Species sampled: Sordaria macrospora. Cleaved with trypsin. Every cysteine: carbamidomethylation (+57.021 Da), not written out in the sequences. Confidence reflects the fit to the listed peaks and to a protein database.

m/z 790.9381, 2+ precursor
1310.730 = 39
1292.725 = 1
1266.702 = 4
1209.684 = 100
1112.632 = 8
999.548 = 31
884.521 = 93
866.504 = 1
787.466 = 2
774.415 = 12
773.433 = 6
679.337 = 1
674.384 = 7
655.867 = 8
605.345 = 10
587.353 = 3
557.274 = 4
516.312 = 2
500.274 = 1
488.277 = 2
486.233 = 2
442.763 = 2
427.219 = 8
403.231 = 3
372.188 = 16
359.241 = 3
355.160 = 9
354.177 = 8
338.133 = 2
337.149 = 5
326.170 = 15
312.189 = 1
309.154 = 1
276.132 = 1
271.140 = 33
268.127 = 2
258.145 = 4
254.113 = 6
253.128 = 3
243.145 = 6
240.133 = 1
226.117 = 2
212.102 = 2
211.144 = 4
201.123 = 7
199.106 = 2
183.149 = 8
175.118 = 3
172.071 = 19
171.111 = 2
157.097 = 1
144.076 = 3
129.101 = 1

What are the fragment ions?
y11 at 1209.684, y8 at 884.521, y12 at 1310.730, b3 at 271.140, y9 at 999.548, b2 at 172.071, b4 at 372.188, int PID at 326.170, y11 2+ at 605.345, b4-NH3 at 355.160, y10 at 1112.632, b4-H2O at 354.177, int PI-CO at 183.149, int TPID at 427.219, y12 2+ at 655.867, y6 at 674.384, int VT at 201.123, a3 at 243.145, b3-NH3 at 254.113, int GVT at 258.145, int PI at 211.144, y3 at 359.241, y1 at 175.118, y5 at 587.353, a2 at 144.076, b3-H2O at 253.128, y4 at 488.277, y8 2+ at 442.763, y7 at 787.466, int TP at 199.106, int TP-CO at 171.111, int TPI at 312.189, y8-H2O at 866.504, int GV-CO at 129.101, b7-H2O at 679.337, y12-H2O at 1292.725, y9 2+ at 500.274, int GV at 157.097, int GVT-H2O at 240.133

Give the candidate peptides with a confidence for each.
NGVTPIDPLSVEAIR
Conf.: 99%

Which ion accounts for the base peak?
What appears at m/z 1209.684 is y11, namely the last 11 residues (PIDPLSVEAIR), charge 1+.